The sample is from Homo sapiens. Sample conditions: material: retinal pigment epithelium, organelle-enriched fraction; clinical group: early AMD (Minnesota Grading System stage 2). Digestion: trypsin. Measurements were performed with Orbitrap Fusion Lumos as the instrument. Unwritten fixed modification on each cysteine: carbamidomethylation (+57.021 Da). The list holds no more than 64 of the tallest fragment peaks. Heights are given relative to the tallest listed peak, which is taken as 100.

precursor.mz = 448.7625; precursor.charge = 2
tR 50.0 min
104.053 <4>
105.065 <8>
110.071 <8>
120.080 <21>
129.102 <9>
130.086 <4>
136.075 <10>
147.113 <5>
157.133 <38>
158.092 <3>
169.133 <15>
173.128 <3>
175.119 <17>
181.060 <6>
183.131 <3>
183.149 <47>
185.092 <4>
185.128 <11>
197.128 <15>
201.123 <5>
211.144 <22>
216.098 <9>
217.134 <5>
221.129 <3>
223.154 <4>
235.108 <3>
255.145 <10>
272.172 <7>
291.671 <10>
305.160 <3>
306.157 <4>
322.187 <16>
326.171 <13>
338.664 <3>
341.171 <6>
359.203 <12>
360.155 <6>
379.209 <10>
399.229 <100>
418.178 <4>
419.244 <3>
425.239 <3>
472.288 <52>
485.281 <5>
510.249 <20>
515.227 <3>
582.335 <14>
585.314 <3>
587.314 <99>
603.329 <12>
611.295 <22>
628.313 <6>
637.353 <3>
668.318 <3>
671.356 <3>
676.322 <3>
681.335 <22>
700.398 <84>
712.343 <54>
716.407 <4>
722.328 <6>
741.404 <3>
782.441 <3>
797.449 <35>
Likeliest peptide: VPLDLSPR
Conf.: 0.99
Alternative assignments: -
Mods: none
Formula: C40H69N11O12
Monoisotopic mass: 895.5127 Da
Precursor mass error: -2.5 ppm
Explained intensity: 57%
Cleavages seen: 7 of 7
Protein: E3 ubiquitin-protein ligase AMFR (AMFR, Q9UKV5)
Protein's organism: Homo sapiens
Stretches of unproven order: none
Marked peaks:
| m/z | ion |
|---|---|
| 175.119 | y1 |
| 272.172 | y2 |
| 359.203 | y3 |
| 472.288 | y4 |
| 587.314 | y5 |
| 700.398 | y6 |
| 797.449 | y7 |
| 399.229 | y7 2+ |
| 197.128 | b2 |
| 425.239 | b4 |
| 158.092 | y1-NH3 |
| 255.145 | y2-NH3 |
| 169.133 | a2 |
| 173.128 | LS-CO internal |
| 183.149 | PL-CO internal |
| 185.092 | SP internal |
| 201.123 | LS internal |
| 211.144 | PL internal |
| 326.171 | PLD internal |